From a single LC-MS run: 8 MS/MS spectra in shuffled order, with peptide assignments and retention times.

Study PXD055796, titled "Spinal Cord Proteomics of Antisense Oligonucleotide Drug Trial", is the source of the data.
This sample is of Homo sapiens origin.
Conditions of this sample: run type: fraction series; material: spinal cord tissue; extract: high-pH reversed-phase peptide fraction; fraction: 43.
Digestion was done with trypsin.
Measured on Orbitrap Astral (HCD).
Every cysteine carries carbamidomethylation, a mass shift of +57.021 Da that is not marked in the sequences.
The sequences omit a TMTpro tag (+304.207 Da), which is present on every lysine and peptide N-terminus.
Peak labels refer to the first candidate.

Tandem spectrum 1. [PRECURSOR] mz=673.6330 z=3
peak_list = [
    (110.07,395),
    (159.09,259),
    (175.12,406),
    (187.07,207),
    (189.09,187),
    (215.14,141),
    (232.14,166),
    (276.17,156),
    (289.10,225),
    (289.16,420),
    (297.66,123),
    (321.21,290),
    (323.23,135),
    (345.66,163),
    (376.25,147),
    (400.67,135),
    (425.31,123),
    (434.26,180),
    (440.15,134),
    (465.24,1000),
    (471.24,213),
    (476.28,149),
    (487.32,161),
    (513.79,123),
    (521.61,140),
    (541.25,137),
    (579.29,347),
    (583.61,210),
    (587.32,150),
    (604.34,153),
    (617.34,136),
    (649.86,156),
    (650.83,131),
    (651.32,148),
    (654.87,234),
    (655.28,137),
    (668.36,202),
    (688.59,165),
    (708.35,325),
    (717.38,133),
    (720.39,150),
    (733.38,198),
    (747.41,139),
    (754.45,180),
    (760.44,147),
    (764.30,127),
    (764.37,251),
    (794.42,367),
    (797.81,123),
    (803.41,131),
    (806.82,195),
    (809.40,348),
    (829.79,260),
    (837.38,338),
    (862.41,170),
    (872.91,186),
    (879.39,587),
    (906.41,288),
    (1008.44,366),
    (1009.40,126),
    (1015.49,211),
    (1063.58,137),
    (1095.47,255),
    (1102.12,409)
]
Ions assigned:
m/z 175.12: y1
m/z 276.17: y2
m/z 476.28: y4
m/z 604.34: y5
m/z 764.37: y6
m/z 879.39: y7
m/z 1008.44: y8
m/z 1095.47: y9
m/z 465.24: b1
m/z 651.32: b2
m/z 708.35: b3
m/z 837.38: b4
m/z 587.32: y5-NH3
m/z 906.41: b5-H2O
m/z 809.40: a4
m/z 159.09: W immonium
Rank 1: CWGESSEDCQSLTR (99%)
Retention time: 3.3 min

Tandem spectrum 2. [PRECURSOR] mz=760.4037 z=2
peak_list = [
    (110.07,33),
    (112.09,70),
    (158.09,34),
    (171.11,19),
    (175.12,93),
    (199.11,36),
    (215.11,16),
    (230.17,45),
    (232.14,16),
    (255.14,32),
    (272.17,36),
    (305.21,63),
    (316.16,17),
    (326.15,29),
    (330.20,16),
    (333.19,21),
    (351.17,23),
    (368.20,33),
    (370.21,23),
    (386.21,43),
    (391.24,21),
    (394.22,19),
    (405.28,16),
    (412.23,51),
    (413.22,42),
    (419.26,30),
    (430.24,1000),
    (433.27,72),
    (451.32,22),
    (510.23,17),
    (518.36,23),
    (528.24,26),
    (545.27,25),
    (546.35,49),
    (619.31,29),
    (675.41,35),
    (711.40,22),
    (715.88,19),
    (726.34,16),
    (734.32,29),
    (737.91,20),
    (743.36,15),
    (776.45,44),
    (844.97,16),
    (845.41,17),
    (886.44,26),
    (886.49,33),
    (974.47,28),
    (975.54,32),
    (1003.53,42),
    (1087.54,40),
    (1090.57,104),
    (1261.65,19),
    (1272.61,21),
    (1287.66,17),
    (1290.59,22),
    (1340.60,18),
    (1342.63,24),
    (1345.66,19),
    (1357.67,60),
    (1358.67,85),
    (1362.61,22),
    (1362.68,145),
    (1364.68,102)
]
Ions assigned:
m/z 175.12: y1
m/z 232.14: y2
m/z 333.19: y3
m/z 430.24: y4
m/z 545.27: y5
m/z 845.41: y8
m/z 974.47: y9
m/z 1087.54: y10
m/z 433.27: b1
m/z 546.35: b2
m/z 675.41: b3
m/z 776.45: b4
m/z 975.54: b6
m/z 1090.57: b7
m/z 158.09: y1-NH3
m/z 215.11: y2-NH3
m/z 316.16: y3-NH3
m/z 412.23: y4-H2O
m/z 413.22: y4-NH3
m/z 528.24: y5-NH3
m/z 726.34: y7-H2O
m/z 886.49: b5-H2O
m/z 405.28: a1
m/z 518.36: a2
m/z 171.11: int. PT-CO
m/z 199.11: int. PT
m/z 112.09: R-NH3 immonium
m/z 305.21: whole tag
Rank 1: QLETQADPTGR (99%)
Retention time: 2.0 min

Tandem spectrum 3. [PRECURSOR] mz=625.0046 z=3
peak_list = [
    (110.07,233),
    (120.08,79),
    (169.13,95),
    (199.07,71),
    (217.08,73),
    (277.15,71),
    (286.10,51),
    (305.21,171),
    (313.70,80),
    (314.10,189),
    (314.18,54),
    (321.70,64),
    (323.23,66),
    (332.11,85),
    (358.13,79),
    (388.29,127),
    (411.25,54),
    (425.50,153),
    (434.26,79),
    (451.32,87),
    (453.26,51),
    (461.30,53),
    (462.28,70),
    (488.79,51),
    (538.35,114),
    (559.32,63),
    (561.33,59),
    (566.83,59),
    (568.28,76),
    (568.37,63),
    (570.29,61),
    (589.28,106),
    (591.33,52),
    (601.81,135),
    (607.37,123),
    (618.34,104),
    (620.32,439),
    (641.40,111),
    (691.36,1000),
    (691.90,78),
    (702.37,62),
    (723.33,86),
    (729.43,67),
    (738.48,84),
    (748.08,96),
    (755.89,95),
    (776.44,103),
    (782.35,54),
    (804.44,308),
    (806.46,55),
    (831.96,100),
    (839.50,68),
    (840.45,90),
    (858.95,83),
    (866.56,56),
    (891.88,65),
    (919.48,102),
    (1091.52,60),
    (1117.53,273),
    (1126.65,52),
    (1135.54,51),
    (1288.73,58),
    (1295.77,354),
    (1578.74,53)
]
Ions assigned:
m/z 451.32: y1
m/z 538.35: y2
m/z 738.48: y4
m/z 839.50: y5
m/z 434.26: b1
m/z 620.32: b3
m/z 691.36: b4
m/z 804.44: b5
m/z 919.48: b6
m/z 1135.54: b8
m/z 607.37: y3-H2O
m/z 411.25: y5-H2O(2+)
m/z 618.34: y9-H2O(2+)
m/z 1117.53: b8-H2O
m/z 776.44: a5
m/z 314.10: int. DDT-H2O
m/z 332.11: int. DDT
m/z 305.21: whole tag
Rank 1: EADAIDDTLSSK (99%)
Retention time: 6.3 min

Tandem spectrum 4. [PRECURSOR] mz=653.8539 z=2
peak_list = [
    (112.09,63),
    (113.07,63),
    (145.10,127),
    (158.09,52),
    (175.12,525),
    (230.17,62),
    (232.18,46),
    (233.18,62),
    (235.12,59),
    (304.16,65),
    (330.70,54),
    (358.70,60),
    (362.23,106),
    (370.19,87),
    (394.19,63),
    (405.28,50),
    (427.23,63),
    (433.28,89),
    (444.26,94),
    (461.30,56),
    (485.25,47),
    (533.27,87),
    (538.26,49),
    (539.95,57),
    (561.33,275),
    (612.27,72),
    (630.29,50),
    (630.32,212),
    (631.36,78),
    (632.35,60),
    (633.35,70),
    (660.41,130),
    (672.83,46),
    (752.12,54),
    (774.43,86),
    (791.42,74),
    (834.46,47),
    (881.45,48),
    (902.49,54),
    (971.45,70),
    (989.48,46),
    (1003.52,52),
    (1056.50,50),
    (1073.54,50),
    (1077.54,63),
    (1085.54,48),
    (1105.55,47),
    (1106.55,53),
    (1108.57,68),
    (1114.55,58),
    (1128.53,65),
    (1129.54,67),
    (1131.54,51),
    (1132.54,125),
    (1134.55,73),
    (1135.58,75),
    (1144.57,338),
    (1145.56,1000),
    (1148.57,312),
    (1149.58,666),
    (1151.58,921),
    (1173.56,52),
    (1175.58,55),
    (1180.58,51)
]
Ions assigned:
m/z 175.12: y1
m/z 304.16: y2
m/z 533.27: y4
m/z 362.23: b1
m/z 433.28: b2
m/z 561.33: b3
m/z 660.41: b4
m/z 774.43: b5
m/z 902.49: b6
m/z 158.09: y1-NH3
m/z 630.29: y5-NH3
m/z 405.28: a2
m/z 112.09: R-NH3 immonium
Rank 1: GAQVNQTER (99%)
Retention time: 1.4 min

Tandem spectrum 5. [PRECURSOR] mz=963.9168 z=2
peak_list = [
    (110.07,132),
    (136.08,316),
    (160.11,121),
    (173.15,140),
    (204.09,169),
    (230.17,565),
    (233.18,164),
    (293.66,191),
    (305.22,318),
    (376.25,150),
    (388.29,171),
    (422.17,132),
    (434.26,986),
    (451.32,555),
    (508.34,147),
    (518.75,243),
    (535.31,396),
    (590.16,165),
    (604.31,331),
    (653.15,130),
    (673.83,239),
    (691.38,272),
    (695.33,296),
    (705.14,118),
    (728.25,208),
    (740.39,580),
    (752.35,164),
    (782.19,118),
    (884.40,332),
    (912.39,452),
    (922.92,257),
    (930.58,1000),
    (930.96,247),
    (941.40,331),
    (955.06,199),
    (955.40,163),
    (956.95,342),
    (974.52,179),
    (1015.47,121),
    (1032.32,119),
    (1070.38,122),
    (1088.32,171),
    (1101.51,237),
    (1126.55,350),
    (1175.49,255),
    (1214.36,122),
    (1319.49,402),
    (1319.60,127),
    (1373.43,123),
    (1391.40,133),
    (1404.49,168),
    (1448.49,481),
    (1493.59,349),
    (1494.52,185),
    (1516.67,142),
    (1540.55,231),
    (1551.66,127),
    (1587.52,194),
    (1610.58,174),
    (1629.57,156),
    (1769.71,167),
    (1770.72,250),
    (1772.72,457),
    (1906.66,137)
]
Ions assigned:
m/z 451.32: y1
m/z 740.39: y3
m/z 1015.47: y5
m/z 1175.49: y6
m/z 1493.59: y9
m/z 434.26: b1
m/z 535.31: b2
m/z 695.33: b3
m/z 752.35: b4
m/z 912.39: b5
m/z 955.40: parent-NH3(2+)
m/z 305.22: whole tag
Rank 1: ETCGCCDCEK (99%)
Retention time: 1.7 min

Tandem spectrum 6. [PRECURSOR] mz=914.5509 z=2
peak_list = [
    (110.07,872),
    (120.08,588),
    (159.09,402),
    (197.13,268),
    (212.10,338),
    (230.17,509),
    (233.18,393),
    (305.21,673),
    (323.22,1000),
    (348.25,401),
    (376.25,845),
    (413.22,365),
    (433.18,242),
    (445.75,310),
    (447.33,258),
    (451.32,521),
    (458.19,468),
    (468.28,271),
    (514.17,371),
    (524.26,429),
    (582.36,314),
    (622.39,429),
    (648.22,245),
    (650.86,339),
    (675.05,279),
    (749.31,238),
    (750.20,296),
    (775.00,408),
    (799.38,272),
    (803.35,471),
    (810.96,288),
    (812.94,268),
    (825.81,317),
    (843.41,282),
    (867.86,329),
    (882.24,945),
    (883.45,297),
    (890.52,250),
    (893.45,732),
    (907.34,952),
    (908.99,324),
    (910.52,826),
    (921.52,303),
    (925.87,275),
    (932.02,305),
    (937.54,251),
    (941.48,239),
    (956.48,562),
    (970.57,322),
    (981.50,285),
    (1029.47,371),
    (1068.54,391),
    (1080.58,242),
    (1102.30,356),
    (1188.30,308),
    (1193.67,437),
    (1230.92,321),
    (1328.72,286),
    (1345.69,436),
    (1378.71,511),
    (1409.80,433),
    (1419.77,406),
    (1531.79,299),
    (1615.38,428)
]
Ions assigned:
m/z 451.32: y1
m/z 376.25: b1
m/z 622.39: b3
m/z 981.50: b6
m/z 1080.58: b7
m/z 1193.67: b8
m/z 893.45: b5-NH3
m/z 348.25: a1
m/z 447.33: a2
m/z 120.08: F immonium
m/z 305.21: whole tag
Rank 1: AVFQCAVLALK (98%)
Retention time: 12.9 min

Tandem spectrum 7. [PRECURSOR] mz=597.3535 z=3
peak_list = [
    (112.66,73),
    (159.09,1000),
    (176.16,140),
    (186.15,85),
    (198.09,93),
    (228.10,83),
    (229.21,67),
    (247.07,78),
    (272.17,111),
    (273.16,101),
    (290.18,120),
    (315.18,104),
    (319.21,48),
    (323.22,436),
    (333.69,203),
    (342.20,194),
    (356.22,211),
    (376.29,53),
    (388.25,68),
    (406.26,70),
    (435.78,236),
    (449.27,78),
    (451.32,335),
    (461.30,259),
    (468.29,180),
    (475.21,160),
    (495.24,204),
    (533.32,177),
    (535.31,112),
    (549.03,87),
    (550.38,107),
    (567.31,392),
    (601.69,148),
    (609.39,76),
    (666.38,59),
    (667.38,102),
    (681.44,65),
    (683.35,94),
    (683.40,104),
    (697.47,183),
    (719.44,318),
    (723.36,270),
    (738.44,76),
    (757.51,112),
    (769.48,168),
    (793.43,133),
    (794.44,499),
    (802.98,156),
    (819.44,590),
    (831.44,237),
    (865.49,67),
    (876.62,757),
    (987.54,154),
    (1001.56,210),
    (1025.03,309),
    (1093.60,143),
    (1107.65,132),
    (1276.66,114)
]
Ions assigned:
m/z 451.32: y1
m/z 550.38: y2
m/z 697.47: y3
m/z 567.31: b2
m/z 666.38: b3
m/z 794.44: b4
m/z 1093.60: b6
m/z 1107.65: y6-NH3
m/z 159.09: W immonium
Rank 1: FDVQWIFVK (99%)
Retention time: 14.8 min

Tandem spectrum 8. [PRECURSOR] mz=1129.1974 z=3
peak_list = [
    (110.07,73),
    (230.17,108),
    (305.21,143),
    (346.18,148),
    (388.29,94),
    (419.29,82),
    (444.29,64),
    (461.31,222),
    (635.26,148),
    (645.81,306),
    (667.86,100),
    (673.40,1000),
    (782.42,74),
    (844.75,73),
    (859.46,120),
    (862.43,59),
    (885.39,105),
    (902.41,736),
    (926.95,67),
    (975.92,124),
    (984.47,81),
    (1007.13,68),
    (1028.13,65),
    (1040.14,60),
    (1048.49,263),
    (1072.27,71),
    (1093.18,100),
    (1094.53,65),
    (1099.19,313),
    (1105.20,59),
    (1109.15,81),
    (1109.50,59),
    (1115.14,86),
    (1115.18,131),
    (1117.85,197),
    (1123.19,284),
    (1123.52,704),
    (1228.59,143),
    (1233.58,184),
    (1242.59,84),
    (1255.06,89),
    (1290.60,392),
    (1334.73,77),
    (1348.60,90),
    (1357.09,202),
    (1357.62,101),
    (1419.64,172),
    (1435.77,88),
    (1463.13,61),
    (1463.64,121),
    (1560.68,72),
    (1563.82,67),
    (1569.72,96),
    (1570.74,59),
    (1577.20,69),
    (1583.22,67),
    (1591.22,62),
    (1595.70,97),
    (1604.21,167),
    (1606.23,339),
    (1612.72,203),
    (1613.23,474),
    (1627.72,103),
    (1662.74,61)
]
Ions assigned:
m/z 346.18: y3
m/z 635.26: y5
m/z 902.41: y8
m/z 1334.73: y9
m/z 667.86: y9(2+)
m/z 1435.77: y10
m/z 1563.82: y11
m/z 782.42: y11(2+)
m/z 862.43: y12(2+)
m/z 926.95: y13(2+)
m/z 1048.49: y15(2+)
m/z 1357.09: y21(2+)
m/z 1463.13: y23(2+)
m/z 461.31: b1
m/z 673.40: b3
m/z 859.46: b5
m/z 1290.60: b9
m/z 645.81: b9(2+)
m/z 1419.64: b10
m/z 1662.74: b12
m/z 975.92: b14(2+)
m/z 1242.59: b16(2+)
m/z 1606.23: b23(2+)
m/z 885.39: y8-NH3
m/z 1255.06: y19-H2O(2+)
m/z 1348.60: y21-NH3(2+)
m/z 1233.58: b16-H2O(2+)
m/z 1123.19: parent-H2O(3+)
m/z 1123.52: parent-NH3(3+)
m/z 305.21: whole tag
m/z 1463.64: y23(2+) 13C
Rank 1: RPDGEGCVDENECQTKPGICENGR (99%)
Retention time: 1.8 min